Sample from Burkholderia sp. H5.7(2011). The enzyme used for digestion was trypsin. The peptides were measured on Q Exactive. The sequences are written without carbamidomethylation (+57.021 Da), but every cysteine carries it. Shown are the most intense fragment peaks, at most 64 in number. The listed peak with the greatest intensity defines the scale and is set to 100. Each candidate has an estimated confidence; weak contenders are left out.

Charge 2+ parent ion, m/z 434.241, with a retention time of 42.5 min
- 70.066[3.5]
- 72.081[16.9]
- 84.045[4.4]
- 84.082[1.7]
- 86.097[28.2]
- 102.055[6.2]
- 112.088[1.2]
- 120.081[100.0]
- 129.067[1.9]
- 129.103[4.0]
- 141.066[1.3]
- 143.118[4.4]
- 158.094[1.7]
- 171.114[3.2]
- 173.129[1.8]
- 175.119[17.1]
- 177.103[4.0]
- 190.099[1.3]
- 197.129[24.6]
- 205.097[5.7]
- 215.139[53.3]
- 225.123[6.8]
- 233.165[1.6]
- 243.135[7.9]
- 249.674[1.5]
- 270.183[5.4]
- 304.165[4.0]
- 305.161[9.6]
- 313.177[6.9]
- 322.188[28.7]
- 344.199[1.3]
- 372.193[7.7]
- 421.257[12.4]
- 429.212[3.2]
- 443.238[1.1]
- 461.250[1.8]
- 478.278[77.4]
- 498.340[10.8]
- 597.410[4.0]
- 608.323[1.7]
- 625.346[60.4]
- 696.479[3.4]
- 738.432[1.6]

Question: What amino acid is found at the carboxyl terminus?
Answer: R, arginine.

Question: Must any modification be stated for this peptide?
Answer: No modifications to list.

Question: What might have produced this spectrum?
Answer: ELFGVFR (firm, 99%)

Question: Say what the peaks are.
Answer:
72.081 → Imm-V
84.045 → Imm-E-18
86.097 → Imm-L/I
102.055 → a1
112.088 → Imm-R-17
120.081 → Imm-F
158.094 → y1-17
175.119 → y1
177.103 → int. FG-28
205.097 → int. FG
215.139 → a2
225.123 → b2-18
243.135 → b2
304.165 → int. FGV
305.161 → y2-17
313.177 → y5^2
322.188 → y2
372.193 → b3-18
421.257 → y3
429.212 → b4-18
461.250 → y4-17
478.278 → y4
608.323 → y5-17
625.346 → y5
738.432 → y6

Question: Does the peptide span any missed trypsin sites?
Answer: There are none.

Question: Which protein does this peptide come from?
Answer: Phosphogluconate dehydratase (edd, A0A8I1DQI2, Burkholderia cepacia), residues 586 to 592 (shared; other genes: 2).

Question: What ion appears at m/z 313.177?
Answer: It is y5^2 at m/z 313.177: the last 5 residues (FGVFR), charge 2+.